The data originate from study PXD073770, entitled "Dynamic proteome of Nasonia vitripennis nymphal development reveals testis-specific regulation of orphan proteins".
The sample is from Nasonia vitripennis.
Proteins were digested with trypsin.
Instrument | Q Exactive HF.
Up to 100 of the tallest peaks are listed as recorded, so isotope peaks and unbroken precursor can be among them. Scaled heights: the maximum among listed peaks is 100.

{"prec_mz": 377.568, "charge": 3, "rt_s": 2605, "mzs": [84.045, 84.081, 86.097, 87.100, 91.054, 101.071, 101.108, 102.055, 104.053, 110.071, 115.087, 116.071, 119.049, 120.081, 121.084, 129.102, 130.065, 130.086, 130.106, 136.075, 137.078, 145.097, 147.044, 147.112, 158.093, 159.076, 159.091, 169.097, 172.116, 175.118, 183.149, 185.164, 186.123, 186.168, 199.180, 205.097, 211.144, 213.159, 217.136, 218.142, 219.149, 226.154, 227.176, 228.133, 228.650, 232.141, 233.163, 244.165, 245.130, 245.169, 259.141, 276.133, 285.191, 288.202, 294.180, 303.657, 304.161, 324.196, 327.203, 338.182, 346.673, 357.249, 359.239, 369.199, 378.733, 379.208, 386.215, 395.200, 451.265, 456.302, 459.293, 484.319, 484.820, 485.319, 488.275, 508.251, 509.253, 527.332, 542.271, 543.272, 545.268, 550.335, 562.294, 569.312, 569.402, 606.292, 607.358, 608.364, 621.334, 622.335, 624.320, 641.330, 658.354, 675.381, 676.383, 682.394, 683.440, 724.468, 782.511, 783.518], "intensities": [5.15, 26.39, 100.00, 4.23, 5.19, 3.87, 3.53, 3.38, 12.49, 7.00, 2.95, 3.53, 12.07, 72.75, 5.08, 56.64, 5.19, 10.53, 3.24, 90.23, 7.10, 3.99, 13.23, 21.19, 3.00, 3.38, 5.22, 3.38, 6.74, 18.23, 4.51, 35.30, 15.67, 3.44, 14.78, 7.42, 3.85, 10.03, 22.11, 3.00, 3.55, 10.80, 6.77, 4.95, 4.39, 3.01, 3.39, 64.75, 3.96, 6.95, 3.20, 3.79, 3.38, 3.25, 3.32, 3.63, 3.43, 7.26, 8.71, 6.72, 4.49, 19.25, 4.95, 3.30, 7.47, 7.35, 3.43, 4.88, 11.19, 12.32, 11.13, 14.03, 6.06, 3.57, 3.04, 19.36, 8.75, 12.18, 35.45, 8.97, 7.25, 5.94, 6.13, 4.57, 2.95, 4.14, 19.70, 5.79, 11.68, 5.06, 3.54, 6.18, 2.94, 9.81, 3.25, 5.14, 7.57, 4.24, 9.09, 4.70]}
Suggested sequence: YGKVNLVLPK 0.99
Modifications: none
Formula: C54H91N13O13
Calculated monoisotopic mass: 1129.6859 Da
Matched intensity: 46%
Protein: phosphoserine transaminase (100116064, A0A7M7LLB6)
Location: 117-126
Neutral mass: 1129.682 Da
Order taken from the database: G2-K3
Peak assignments: 84.081 imm K-NH3, 86.097 imm L/I, 87.100 imm L/I M+1, 101.108 imm K, 129.102 y1-H2O, 130.086 y1-NH3, 130.106 y1-H2O M+1, 136.075 imm Y, 137.078 imm Y M+1, 147.112 y1, 226.154 y2-H2O, 244.165 y2, 245.169 y2 M+1, 285.191 int GKV, 327.203 int VNL, 357.249 y3, 484.319 y9 2+, 484.820 y9 2+ M+1, 485.319 y9 2+ M+2, 545.268 b5-NH3, 562.294 b5, 569.402 y5, 658.354 b6-NH3, 675.381 b6, 676.383 b6 M+1, 683.440 y6, 782.511 y7, 783.518 y7 M+1